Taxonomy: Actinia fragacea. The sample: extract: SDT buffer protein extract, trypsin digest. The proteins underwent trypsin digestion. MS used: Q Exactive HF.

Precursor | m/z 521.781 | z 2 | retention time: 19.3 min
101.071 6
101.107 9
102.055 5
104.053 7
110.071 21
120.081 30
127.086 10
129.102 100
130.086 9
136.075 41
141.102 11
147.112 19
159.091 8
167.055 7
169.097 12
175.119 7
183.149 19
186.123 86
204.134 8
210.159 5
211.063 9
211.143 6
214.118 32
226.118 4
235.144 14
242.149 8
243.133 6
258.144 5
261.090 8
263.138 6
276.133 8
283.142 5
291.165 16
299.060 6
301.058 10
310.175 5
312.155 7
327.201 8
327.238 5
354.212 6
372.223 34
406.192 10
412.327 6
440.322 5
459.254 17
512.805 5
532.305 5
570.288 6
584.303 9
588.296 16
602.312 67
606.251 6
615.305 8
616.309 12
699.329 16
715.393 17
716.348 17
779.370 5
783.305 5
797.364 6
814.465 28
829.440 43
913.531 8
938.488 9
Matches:
* NVLQESPAGK, 99%
Mods: none | Chemical formula: C44H75N13O16 | Intensity explained: 48% | Bonds covered: 7 of 9 | From protein: Microtubule-associated protein futsch-like isoform X1 (LOC116292168, A0A6P8HHH8) | Observed mass: 1041.547 Da | Cleavage: one end was not made by the enzyme | Stretches of unproven order: N1-V2, P7-A8
Identified fragments:
101.071	imm. Q
101.107	imm. K
102.055	imm. E
129.102	y1-H2O+
130.086	y1-NH3+
147.112	y1+
186.123	a2+
204.134	y2+
214.118	b2+
226.118	int. PAG
258.144	y3-NH3+
310.175	b3-NH3+
327.201	b3+
354.212	y4-H2O+
372.223	y4+
459.254	y5+
570.288	y6-H2O+
584.303	b5+
588.296	y6+
699.329	y7-NH3+
716.348	y7+
829.440	y8+